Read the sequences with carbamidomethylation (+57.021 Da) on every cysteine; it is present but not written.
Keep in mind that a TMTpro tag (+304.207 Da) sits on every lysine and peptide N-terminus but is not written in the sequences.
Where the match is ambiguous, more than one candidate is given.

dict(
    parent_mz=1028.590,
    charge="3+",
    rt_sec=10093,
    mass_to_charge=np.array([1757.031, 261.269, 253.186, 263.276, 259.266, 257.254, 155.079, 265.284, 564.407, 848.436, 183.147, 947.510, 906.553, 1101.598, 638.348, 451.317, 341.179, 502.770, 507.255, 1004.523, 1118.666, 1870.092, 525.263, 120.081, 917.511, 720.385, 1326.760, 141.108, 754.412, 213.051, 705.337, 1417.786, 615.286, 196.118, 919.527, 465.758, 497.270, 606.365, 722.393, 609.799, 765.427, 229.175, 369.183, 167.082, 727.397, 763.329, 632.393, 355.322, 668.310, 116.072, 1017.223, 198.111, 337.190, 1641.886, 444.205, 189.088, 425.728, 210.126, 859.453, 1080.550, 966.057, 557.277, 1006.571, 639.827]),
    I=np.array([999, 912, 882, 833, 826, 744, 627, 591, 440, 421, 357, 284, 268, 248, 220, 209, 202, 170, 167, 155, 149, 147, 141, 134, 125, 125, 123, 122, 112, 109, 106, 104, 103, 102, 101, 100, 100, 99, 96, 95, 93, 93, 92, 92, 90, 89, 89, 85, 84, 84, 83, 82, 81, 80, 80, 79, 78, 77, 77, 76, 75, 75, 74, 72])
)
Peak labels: 451.317 -> y1; 564.407 -> y2; 906.553 -> y5; 1757.031 -> y14; 1870.092 -> y15; 1118.666 -> y19++; 720.385 -> b5; 848.436 -> b6; 947.510 -> b7; 1004.523 -> b8; 1101.598 -> b9; 525.263 -> int(PGAGEI)
Possible identities: {"GTEGAQVGPLIPGAGEIINVDNIIK": 0.90}
Elemental formula: C125[13C]14H233N31[15N]4O42
Matched intensity: 26%
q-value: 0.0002
Stretches of unproven order: G1-A5, P12-V20, D21-I23

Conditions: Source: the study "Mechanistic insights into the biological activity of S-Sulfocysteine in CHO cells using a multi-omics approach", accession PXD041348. The sample analysed here came from Cricetulus griseus. Sample conditions: run type: fraction series; strain: CHO-K1 GS; material: cells; extract: tryptic peptides, high pH reversed-phase fraction; fraction: fraction 3. Enzyme used for proteolysis: trypsin. Measurements were performed with timsTOF Pro as the instrument.